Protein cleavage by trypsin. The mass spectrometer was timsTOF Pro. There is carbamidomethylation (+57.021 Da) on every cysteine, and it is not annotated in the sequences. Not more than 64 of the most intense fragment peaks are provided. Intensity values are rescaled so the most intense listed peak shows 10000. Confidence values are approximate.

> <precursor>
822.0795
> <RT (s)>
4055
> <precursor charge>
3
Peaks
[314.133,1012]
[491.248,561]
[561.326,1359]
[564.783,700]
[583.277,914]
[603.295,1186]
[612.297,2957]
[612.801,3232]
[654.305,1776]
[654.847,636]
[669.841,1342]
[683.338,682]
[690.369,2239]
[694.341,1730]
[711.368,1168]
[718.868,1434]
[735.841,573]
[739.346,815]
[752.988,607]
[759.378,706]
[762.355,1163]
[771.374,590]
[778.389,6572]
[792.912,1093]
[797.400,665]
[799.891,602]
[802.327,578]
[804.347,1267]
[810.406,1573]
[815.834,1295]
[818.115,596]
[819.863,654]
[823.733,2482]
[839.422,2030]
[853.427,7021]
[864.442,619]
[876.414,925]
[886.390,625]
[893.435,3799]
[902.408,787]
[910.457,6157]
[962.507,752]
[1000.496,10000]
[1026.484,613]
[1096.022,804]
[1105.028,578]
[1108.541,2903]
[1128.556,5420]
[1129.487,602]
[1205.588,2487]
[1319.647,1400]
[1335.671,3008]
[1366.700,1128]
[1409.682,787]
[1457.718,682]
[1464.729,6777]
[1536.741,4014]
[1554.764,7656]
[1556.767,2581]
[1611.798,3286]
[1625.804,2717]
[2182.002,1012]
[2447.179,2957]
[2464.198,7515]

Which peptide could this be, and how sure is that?
QKPEEVQAPTDLQFYEVTDVK 99%

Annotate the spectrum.
314.133 → int(PTD)
561.326 → y5
564.783 → y9++
603.295 → b11-H2O++
612.297 → b5
654.305 → int(PEEVQA)
690.369 → y6
694.341 → b6-NH3
711.368 → b6
797.400 → b14-H2O++
839.422 → b7
853.427 → y7
893.435 → b8-NH3
910.457 → b8
1000.496 → y8
1096.022 → y19-NH3++
1128.556 → y9
1205.588 → b11-H2O
1319.647 → b12-NH3
1457.718 → y12
1464.729 → b13
1536.741 → y13-H2O
1554.764 → y13
1611.798 → b14
1625.804 → y14

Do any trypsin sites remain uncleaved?
No site was missed.